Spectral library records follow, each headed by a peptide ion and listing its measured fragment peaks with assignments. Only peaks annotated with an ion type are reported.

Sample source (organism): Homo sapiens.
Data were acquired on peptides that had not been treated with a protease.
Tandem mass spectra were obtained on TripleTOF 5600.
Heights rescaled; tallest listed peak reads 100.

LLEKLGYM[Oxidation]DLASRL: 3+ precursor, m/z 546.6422
(136.0780, 13)[imm Y] (199.1780, 31)[a2]
(227.1780, 16)[b2] (375.2270, 15)[y3]
(446.2720, 31)[y4] (484.3040, 9)[b4]
(559.3560, 15)[y5] (674.3790, 28)[y6]
(697.3550, 15)[y12-H2O^2] (706.3600, 75)[y12^2]
(977.5020, 20)[y9-CH4SO] (1041.4950, 13)[y9]
(1079.5350, 10)[b9] (1090.5800, 12)[y10-CH4SO]
(1154.5900, 11)[y10] (1282.6680, 14)[y11]
(1347.7240, 13)[y12-CH4SO] (1393.7360, 9)[y12-H2O]
(1524.7720, 38)[y13] (1637.8719, 100)[parent]
Estimated probability: 90%

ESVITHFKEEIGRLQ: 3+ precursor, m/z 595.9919
(102.0550, 15)[a1] (110.0710, 26)[imm H]
(189.0850, 16)[a2] (199.0700, 27)[b2-H2O]
(217.0780, 15)[b2] (239.1130, 57)[int. TH]
(257.1390, 17)[int. HF-CO] (260.1580, 14)[y2]
(285.1310, 23)[int. HF] (298.1400, 26)[b3-H2O]
(352.1950, 15)[int. ITH] (386.1800, 27)[int. THF]
(473.2830, 83)[y4] (586.3620, 73)[y5]
(590.3140, 87)[parent-NH3^3] (628.8340, 30)[y10^2]
(679.3600, 58)[y11^2] (679.8600, 60)[y11^2 iso1]
(697.3900, 13)[y6-H2O] (715.4010, 68)[y6]
(826.4500, 15)[y7-H2O] (844.4490, 100)[y7]
(972.5560, 58)[y8] (1053.5500, 13)[b9-H2O]
(1119.6180, 82)[y9] (1470.7960, 90)[y12]
(1569.8610, 52)[y13]
Estimated probability: 99%

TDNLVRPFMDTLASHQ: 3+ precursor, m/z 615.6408
(110.0710, 43)[imm H] (189.0850, 29)[a2]
(217.0830, 22)[b2] (284.1330, 36)[y2]
(331.1230, 38)[b3] (371.1720, 23)[y3]
(442.2000, 37)[y4] (555.2870, 23)[y5]
(656.3350, 16)[y6] (771.3510, 31)[y7]
(814.9080, 42)[y14^2] (872.4150, 18)[y15^2]
(1401.6990, 80)[y12] (1514.7850, 33)[y13]
(1610.8040, 22)[y14-H2O] (1628.8260, 100)[y14]
Estimated probability: 99%